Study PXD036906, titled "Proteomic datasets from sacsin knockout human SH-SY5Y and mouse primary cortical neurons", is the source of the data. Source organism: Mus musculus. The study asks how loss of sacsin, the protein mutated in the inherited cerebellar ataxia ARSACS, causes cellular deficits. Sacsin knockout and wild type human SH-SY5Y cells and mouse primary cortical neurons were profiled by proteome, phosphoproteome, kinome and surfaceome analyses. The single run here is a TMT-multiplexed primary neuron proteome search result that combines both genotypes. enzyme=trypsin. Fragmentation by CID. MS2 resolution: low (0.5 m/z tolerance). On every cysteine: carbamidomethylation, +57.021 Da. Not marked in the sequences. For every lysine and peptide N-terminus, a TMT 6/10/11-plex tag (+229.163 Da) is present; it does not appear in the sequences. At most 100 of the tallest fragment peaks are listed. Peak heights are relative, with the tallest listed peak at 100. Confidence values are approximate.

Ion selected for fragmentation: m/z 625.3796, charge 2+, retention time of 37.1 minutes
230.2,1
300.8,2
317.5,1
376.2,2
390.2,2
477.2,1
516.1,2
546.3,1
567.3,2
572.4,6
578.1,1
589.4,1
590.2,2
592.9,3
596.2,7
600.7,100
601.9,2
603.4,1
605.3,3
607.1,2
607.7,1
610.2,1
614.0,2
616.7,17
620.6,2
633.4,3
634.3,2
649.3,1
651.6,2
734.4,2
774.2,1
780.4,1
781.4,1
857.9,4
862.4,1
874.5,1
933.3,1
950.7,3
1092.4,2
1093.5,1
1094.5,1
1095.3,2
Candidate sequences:
#1 SAQTSGLK [confident, 99%]
Elemental formula: C48[13C]8H98N12[15N]2O17
Mass error: +0.2 ppm
Explained intensity: 1%
Cleavages seen: 1 of 7
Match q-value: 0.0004
From protein: Vitamin K-dependent gamma-carboxylase (Ggcx, Q9QYC7)
Organism: Mus musculus
Measured neutral mass: 1248.745 Da
Peak assignments:
m/z 633.4: y4